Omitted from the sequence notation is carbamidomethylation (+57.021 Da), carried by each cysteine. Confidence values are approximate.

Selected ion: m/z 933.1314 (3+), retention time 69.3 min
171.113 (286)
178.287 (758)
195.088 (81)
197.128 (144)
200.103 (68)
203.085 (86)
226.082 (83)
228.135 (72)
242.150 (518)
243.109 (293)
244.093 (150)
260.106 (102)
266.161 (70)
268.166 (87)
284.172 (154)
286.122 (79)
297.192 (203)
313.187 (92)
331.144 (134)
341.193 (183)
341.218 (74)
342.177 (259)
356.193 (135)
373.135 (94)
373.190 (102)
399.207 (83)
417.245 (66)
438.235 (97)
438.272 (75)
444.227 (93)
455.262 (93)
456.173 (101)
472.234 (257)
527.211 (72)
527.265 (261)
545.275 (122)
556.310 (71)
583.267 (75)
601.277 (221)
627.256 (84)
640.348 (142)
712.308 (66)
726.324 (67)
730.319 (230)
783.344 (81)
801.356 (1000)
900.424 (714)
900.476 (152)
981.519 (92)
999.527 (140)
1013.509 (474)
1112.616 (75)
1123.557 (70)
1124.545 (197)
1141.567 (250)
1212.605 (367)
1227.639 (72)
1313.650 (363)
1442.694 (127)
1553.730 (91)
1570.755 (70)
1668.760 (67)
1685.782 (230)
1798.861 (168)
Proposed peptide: LGAMATINQVIDQETAQLVAEEMGHK
Confidence: near certain
Chemical formula: C118H197N33O41S2
Mass error: -2.2 ppm
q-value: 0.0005
Organism: Escherichia coli
Observed mass: 2796.372 Da
Stretches of unproven order: L1-G2, I7-V10, H25-K26
Assignments: 284.172 (y2); 341.193 (y3); 472.234 (y4); 601.277 (y5); 730.319 (y6); 801.356 (y7); 900.424 (y8); 1013.509 (y9); 1141.567 (y10); 1212.605 (y11); 1313.650 (y12); 1442.694 (y13); 1570.755 (y14); 1685.782 (y15); 1798.861 (y16); 171.113 (b2); 242.150 (b3); 373.190 (b4); 444.227 (b5); 545.275 (b6); 999.527 (b10); 1112.616 (b11); 1227.639 (b12); 266.161 (y2-H2O); 583.267 (y5-H2O); 712.308 (y6-H2O); 783.344 (y7-H2O); 1123.557 (y10-H2O); 1124.545 (y10-NH3); 1553.730 (y14-NH3); 1668.760 (y15-NH3); 527.265 (b6-H2O); 640.348 (b7-H2O); 981.519 (b10-H2O); 195.088 (int. GH); 200.103 (int. AQ); 203.085 (int. AM); 228.135 (int. IN); 243.109 (int. NQ); 244.093 (int. DQ); 260.106 (int. GAM); 313.187 (int. AQL); 331.144 (int. GAMA); 341.218 (int. QVI); 342.177 (int. NQV); 356.193 (int. INQ); 373.135 (int. DQE); 455.262 (int. INQV)

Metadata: This sample is of Escherichia coli origin. Anti-FLAG pulldown with TEV elution; sulfo-SDA crosslinking (50-1000 µM) with UV stimulation at 365 nm; LysC/trypsin digestion; Superdex peptide SEC fractionation; nanoLC on 50 cm EASY-Spray C18; Orbitrap Fusion Lumos DDA with HCD; xiSEARCH. Recorded for this sample: run type: fraction series; strain: K12; material: affinity pull-down eluate from cell lysate; genotype: SPA-tagged yacL; treatment: anti-FLAG pull-down, bait YacL; extract: sulfo-SDA crosslinked tryptic peptides, peptide size exclusion fraction; fraction: SEC fraction 06. The enzyme used for digestion was trypsin. The peptides were measured on Orbitrap Fusion Lumos.